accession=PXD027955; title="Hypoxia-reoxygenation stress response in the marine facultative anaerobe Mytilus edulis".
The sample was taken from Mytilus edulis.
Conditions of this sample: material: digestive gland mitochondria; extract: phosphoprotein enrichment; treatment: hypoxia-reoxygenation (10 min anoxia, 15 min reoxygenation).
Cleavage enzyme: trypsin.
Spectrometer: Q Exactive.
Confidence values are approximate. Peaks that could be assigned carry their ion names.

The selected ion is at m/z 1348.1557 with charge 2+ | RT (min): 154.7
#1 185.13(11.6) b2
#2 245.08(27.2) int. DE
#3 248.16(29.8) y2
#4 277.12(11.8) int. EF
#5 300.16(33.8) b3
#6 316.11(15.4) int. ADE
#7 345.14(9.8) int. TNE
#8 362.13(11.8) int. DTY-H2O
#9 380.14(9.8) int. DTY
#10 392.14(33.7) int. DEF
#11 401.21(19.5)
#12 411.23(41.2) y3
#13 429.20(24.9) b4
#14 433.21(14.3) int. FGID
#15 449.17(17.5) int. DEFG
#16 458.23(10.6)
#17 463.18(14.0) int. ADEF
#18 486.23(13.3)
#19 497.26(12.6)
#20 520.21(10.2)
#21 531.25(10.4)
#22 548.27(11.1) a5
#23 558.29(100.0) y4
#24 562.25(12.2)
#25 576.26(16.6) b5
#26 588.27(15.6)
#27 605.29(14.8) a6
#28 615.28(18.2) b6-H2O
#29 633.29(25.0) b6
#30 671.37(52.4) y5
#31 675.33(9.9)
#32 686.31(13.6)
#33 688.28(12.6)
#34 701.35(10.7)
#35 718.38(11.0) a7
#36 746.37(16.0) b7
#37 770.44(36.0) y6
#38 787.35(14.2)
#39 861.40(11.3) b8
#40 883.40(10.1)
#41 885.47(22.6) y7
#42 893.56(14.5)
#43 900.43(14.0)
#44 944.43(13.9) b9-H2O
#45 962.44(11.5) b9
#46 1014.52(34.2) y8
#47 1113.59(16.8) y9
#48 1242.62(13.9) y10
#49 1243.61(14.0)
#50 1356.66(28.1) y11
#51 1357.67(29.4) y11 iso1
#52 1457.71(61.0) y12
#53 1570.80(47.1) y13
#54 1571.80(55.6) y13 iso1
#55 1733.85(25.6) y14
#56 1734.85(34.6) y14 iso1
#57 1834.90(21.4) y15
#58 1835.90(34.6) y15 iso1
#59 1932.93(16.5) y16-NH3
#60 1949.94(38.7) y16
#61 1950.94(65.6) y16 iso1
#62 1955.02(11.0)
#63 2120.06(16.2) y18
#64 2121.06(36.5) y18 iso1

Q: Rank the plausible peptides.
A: LADEFGIDTYLTNEVEDVIFYTK
P(correct): 99%

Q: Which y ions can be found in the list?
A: y2, y3, y4, y5, y6, y7, y8, y9, y10, y11, y12, y13, y14, y15, y16 and y18.

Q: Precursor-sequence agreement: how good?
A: Theoretical m/z = 1348.1549, thus error = +0.6 ppm.